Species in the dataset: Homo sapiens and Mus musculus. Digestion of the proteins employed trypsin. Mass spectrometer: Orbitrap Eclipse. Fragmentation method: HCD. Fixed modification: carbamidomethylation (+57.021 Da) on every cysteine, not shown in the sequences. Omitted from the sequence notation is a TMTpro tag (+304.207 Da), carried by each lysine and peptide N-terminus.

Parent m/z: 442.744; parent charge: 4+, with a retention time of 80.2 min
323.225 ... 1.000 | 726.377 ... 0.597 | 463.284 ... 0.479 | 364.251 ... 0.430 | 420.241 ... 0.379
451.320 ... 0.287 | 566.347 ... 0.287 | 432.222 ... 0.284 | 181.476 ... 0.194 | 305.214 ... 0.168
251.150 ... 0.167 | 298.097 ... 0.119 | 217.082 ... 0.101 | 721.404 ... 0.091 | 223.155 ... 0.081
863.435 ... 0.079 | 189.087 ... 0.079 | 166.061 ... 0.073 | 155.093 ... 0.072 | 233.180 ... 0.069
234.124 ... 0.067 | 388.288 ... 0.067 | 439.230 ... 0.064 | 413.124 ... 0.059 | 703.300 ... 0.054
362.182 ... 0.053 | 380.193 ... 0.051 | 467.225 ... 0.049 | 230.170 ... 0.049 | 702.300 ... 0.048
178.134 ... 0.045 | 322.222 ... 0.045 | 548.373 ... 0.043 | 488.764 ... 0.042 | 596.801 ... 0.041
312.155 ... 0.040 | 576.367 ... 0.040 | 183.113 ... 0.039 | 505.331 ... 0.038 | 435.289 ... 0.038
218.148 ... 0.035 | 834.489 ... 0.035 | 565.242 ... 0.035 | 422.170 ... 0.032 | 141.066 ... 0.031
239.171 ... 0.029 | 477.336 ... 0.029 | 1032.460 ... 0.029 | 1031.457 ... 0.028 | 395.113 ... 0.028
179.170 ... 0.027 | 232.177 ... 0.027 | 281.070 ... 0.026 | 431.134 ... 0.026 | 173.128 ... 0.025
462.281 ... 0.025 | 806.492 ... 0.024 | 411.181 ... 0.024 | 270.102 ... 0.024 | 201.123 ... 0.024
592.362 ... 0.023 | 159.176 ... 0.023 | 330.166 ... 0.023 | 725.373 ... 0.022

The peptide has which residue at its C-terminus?
K, that is, lysine.

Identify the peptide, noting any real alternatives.
ASLSELHCDK (99%)

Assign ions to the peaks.
451.320 [y(1)+] | 566.347 [y(2)+] | 726.377 [y(3)+] | 863.435 [y(4)+] | 432.222 [y(4)++] | 488.764 [y(5)++] | 596.801 [y(7)++] | 463.284 [b(2)+] | 576.367 [b(3)+] | 435.289 [a(2)+] | 548.373 [a(3)+] | 312.155 [int. LSE-H2O] | 330.166 [int. LSE] | 362.182 [int. ELH-H2O] | 380.193 [int. ELH] | 411.181 [int. LHC] | 413.124 [int. HCD] | 467.225 [int. SELH] | 305.214 [tag ion]